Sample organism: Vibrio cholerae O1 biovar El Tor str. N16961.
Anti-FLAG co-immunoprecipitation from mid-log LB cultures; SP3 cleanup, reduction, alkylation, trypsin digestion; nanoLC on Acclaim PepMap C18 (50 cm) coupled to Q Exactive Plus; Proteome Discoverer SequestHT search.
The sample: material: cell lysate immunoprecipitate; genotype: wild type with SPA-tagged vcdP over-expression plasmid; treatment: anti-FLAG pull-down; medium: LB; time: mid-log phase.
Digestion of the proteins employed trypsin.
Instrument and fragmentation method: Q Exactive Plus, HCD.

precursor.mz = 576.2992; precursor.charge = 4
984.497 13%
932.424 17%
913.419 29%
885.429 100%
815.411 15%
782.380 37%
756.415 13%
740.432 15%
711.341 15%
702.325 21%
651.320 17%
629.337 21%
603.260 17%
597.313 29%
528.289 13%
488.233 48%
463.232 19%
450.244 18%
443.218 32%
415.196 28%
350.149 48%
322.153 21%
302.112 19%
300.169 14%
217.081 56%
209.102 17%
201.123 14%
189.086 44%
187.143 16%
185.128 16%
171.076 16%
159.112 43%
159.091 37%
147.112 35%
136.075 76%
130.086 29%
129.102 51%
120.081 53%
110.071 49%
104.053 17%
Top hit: AHIQFYDGITTSDIHETIIK, probability 90%
Molecular formula: C104H160N26O33 | Calculated monoisotopic mass: 2301.1641 Da | From protein: Ribonucleoside-diphosphate reductase (VC_1256, Q9KSK0) | Position in protein: 45-64 | Observed mass: 2301.168 Da | Residues whose order the peaks leave open: A1-H2, I3-Q4, Y6-G8, S12-I14, H15-T17
Fragment matches:
- H immonium, 110.071
- F immonium, 120.081
- y1-H2O+, 129.102
- y1-NH3+, 130.086
- Y immonium, 136.075
- y1+, 147.112
- y3++, 187.143
- b2+, 209.102
- b4+, 450.244
- y9++, 528.289
- b5+, 597.313
- y11++, 629.337
- y6+, 740.432
- b8+, 932.424